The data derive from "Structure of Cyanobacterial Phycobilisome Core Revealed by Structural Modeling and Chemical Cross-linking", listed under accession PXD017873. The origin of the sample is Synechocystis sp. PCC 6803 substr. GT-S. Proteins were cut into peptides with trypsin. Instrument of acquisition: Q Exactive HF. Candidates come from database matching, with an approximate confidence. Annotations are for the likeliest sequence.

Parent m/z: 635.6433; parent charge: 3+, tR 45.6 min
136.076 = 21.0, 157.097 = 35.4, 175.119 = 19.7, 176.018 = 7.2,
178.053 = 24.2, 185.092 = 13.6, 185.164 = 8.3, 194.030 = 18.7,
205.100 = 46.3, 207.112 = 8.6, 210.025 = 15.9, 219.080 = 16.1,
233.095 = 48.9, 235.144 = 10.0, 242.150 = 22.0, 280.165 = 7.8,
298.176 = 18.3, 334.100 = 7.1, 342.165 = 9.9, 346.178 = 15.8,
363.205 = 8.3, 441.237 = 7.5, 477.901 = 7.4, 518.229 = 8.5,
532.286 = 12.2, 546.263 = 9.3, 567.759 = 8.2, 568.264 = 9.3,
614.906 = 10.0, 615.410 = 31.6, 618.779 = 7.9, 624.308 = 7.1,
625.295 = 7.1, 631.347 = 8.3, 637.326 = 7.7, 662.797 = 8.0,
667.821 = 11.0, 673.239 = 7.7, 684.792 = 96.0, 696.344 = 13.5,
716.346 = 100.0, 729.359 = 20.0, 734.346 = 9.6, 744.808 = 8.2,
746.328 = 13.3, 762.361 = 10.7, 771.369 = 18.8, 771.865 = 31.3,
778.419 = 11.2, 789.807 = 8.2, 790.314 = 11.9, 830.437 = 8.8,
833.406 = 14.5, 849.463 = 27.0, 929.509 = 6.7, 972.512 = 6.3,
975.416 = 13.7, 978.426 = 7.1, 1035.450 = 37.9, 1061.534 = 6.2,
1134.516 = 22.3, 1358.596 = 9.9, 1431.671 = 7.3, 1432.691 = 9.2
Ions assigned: 716.346 (y13++) | 233.095 (b2) | 205.100 (a2) | 1035.450 (y9) | 771.865 (y14-NH3++) | 1134.516 (y10) | 136.076 (immonium Y) | 175.119 (y1) | 771.369 (y14-H2O++) | 298.176 (int. PSI) | 346.178 (b3) | 667.821 (y12++) | 568.264 (y10++ M+1) | 518.229 (y9++) | 567.759 (y10++) | 280.165 (int. PSI-H2O) | 625.295 (y5) | 978.426 (y8) | 624.308 (y11++)
Rank 1: TMLQPSIVGSEHYDTAR, very high
Chemical formula: C81H129N23O28S; Theoretical neutral mass: 1903.9098 Da; Precursor error: -0.9 ppm; Share of listed intensity explained: 41%; Bonds covered: 10 of 16; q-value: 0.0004; Species: Synechocystis sp.; Precursor neutral mass: 1903.908 Da; Peptide ends: one end was not made by the enzyme; Stretches of unproven order: T1-M2, S10-H12, Y13-A16